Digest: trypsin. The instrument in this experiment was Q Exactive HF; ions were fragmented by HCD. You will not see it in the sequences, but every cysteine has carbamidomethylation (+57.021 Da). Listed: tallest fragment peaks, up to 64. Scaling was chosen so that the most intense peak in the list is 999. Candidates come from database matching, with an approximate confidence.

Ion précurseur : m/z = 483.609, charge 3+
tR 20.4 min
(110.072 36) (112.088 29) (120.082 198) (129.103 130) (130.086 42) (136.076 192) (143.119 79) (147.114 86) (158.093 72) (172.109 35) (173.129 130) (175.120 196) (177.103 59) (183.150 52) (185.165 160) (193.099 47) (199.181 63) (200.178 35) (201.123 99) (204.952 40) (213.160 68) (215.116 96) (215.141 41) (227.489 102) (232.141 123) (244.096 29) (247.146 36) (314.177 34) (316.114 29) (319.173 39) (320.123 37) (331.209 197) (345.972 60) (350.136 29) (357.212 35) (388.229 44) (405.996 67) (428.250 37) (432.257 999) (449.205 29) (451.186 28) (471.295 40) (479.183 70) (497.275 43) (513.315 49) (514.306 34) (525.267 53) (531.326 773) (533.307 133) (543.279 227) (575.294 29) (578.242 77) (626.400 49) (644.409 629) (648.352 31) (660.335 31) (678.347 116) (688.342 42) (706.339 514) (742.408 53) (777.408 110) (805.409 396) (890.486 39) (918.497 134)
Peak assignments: y(1)+ (175.120); y(2)+ (232.141); y(3)+ (331.209); y(4)+ (432.257); y(5)+ (531.326); y(6)+ (644.409); b(3)+ (357.212); b(4)+ (428.250); b(5)+ (543.279); b(6)+ (706.339); b(7)+ (805.409); b(8)+ (918.497); y(1)-NH3+ (158.093); y(2)-NH3+ (215.116); y(5)-H2O+ (513.315); y(6)-H2O+ (626.400); b(5)-H2O+ (525.267); a(2)+ (200.178); a(6)+ (678.347); int VT-CO (173.129); int VL-CO (185.165); int VT (201.123); int VL (213.160); int EAD (316.114); int ADY (350.136); int ADYV (449.205); imm R-NH3 (112.088); imm Y (136.076)
Hits: {"KVEADYVLVTVGR": "99%"}
Matched intensity: 72% | Backbone bonds with an ion: 10 of 12 | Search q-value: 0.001 | Residues the ladder does not order: K1-E3